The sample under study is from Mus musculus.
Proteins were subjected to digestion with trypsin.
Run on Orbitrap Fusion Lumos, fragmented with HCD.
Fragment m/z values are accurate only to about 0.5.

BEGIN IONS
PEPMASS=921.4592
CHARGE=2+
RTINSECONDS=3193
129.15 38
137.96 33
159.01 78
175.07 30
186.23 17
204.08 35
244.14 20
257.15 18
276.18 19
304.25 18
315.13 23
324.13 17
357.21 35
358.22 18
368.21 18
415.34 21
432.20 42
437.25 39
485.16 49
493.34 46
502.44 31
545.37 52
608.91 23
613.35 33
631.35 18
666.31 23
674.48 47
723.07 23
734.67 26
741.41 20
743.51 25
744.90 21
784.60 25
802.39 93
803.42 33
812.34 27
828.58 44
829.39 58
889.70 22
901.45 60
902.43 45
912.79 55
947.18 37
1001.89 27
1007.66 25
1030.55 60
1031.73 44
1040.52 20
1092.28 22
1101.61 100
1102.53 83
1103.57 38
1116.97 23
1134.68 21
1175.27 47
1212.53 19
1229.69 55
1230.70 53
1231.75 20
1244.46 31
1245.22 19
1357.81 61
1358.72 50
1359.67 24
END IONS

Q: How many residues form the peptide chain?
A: 15 amino acid residues.

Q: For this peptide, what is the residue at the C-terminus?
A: Arginine, written R.

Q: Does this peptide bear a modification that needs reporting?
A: No reportable modification.

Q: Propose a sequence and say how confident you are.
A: LGWQQQAEVQELQER
Chance of being right: 99%
Competing matches: none close

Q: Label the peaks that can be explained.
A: 159.01 Imm-W, 175.07 y1, 304.25 y2, 357.21 b3, 415.34 y3-NH3, 432.20 y3, 485.16 b4, 545.37 y4, 613.35 b5, 674.48 y5, 741.41 b6, 743.51 y12^2, 802.39 y6, 803.42 y6 iso1, 812.34 b7, 901.45 y7, 912.79 precursor-H2O^2, 1030.55 y8, 1031.73 y8 iso1, 1040.52 b9, 1101.61 y9, 1102.53 y9 iso1, 1229.69 y10, 1230.70 y10 iso1, 1357.81 y11, 1358.72 y11 iso1

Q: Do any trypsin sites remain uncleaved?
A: There are none.